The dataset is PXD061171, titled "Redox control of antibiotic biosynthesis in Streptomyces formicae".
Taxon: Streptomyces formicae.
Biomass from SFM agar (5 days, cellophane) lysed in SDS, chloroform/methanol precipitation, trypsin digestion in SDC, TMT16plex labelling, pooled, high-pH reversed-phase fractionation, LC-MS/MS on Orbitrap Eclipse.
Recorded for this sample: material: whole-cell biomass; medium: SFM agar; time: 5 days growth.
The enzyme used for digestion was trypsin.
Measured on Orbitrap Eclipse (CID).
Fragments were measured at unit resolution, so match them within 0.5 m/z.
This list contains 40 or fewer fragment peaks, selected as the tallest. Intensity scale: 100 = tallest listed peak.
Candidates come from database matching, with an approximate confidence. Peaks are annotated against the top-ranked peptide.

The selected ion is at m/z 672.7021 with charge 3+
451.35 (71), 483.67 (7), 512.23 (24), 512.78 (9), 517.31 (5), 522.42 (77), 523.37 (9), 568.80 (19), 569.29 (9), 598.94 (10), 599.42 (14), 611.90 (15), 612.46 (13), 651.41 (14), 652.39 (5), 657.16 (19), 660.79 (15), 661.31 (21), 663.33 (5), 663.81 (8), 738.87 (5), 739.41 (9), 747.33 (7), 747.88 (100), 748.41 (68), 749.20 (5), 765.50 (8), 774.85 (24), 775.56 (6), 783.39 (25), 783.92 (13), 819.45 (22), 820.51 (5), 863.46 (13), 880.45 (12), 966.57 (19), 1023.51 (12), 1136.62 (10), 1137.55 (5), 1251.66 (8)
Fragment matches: y1 +K[TMTpro] (451.35); y2 +A (522.42); y3 +E (651.41); y4 +N (765.50); y5 +D (880.45); y8^2 +FGL (599.42); b3 +[TMTpro]-QDL (661.31); b4 +S (748.41); b5 +A (819.45); b6 +F (966.57); b6^2 (483.67); b7 +G (1023.51); b7^2 (512.23); b8 +L (1136.62); b8^2 (568.80); b9 +D (1251.66); b11^2 +NE (747.88); y5-NH3 (863.46); b11-H2O^2 (738.87); b12^2 or y12-H2O^2 (783.39); y2+i (523.37); y3+i (652.39); b5+i (820.51); b8+i (1137.55)
Assignment: [TMTpro]-QDLSAFGLDNEAK[TMTpro] (99%)
Modifications: a TMTpro tag on the N-terminus and a TMTpro tag on K13
Chemical formula: C76[13C]14H144N18[15N]4O29
Calculated mass: 2015.0821 Da
Precursor error: +1.2 ppm
Protein match: Uricase (KY5_6544, A0A291QJ10)
Protein positions: 263-275
Order not fixed by the main ion series: Q1-L3